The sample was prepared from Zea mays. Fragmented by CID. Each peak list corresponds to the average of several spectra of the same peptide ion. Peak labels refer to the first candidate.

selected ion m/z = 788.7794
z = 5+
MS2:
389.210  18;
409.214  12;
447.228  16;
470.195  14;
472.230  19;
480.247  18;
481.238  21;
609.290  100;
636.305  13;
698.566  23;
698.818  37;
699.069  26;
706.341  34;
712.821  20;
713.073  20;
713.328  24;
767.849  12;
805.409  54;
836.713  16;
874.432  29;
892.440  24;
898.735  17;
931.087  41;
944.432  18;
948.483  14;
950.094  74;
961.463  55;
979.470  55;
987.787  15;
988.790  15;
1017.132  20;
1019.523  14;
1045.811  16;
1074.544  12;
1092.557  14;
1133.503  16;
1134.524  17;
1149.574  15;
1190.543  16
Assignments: {"y3 +YHK": 447.228, "y8": 948.483, "y9 +A": 1019.523, "y11++ +HD": 636.305, "y19++": 1133.503, "y21+++ +EL": 836.713, "y22+++ +W": 898.735, "y23+++ +P": 931.087, "y24+++ +G": 950.094, "y25+++ +I": 987.787, "y27+++ +SS": 1045.811, "b4": 409.214, "b5 +A": 480.247, "b6 +E": 609.290, "b7 +P": 706.341, "b8 +V": 805.409, "b9 +S": 892.440, "b10 +S": 979.470, "b11 +I": 1092.557, "b12 +G": 1149.574, "b28+++": 1017.132, "b9-H2O": 874.432, "b10-H2O": 961.463, "b10-H2O++": 481.238, "b11-H2O": 1074.544, "int GPWE": 470.195, "int DKLD": 472.230}
Best hit: SAIHAEPVSSIGPWELC[+57.0215]TDKLDFDHDAGSMIIYHK [99%]
Formula: C175H263N45O55S2; Order taken from the database: S1-H4, E15-L16, C17-D24, H25-D26, S29-I32, Y33-K35